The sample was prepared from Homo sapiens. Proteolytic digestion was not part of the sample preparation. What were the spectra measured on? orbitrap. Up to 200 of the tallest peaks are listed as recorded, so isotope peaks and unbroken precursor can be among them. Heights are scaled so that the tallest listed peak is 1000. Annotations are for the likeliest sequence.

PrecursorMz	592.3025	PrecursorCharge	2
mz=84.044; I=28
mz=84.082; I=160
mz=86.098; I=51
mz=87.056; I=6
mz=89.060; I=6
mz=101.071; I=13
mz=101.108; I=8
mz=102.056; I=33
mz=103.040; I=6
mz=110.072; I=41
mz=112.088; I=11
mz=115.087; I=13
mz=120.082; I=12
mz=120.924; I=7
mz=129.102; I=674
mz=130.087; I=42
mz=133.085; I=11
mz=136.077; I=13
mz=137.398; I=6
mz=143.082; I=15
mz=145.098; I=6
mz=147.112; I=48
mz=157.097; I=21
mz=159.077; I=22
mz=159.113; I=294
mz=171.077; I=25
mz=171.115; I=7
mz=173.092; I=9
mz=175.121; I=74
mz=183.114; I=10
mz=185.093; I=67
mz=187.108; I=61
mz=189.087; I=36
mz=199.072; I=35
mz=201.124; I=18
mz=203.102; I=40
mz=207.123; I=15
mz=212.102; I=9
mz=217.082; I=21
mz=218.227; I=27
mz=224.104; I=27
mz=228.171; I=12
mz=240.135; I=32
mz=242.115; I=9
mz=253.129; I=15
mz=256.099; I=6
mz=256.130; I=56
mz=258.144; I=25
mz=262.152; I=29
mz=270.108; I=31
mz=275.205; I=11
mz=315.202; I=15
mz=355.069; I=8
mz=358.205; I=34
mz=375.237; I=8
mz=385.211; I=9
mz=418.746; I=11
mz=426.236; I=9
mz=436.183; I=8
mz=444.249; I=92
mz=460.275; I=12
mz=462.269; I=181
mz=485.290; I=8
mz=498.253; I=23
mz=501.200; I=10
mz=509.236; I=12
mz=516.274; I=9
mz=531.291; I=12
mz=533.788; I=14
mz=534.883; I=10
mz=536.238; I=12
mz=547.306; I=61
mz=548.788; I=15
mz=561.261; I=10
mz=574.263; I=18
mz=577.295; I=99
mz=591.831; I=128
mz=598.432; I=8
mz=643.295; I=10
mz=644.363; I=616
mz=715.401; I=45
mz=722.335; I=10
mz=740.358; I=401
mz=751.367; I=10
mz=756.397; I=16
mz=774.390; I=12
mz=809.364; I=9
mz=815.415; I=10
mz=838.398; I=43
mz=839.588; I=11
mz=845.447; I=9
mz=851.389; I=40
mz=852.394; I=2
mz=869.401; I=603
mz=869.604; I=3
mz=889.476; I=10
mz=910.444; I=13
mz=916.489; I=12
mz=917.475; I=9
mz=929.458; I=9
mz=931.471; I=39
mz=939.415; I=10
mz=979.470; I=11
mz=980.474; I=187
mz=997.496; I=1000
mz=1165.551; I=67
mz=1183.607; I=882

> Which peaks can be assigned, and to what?
m/z 84.04: imm(E-H2O)
m/z 84.08: imm(K-NH3)
m/z 86.10: imm(L/I)
m/z 101.11: imm(K)
m/z 102.06: imm(E)
m/z 112.09: imm(R-NH3)
m/z 136.08: imm(Y)
m/z 159.11: a2
m/z 175.12: y1
m/z 183.11: int(SI-H2O)
m/z 187.11: b2
m/z 201.12: int(SI)
m/z 228.17: int(VK)
m/z 240.14: int(KE-H2O)
m/z 258.14: int(KE)
m/z 262.15: y2
m/z 315.20: b3
m/z 358.21: y3-NH3
m/z 375.24: y3
m/z 426.24: b4-H2O
m/z 444.25: b4
m/z 462.27: y4
m/z 536.24: int(KEYD)
m/z 548.79: y9²⁺
m/z 577.30: y5
m/z 722.34: b6
m/z 740.36: y6
m/z 809.36: b7
m/z 851.39: y7-H2O
m/z 852.39: y7-H2O+i
m/z 869.40: y7
m/z 980.47: y8-NH3
m/z 997.50: y8

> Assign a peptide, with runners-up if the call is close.
SVKEYDSISR [99%]

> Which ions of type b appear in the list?
b2, b3, b4, b6 and b7.

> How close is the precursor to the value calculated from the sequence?
Calculation gives m/z 592.3013, hence an error of +2.0 ppm.

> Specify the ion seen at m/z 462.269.
mz=462.269; ion=y4; description=the last 4 residues (SISR), charge 1+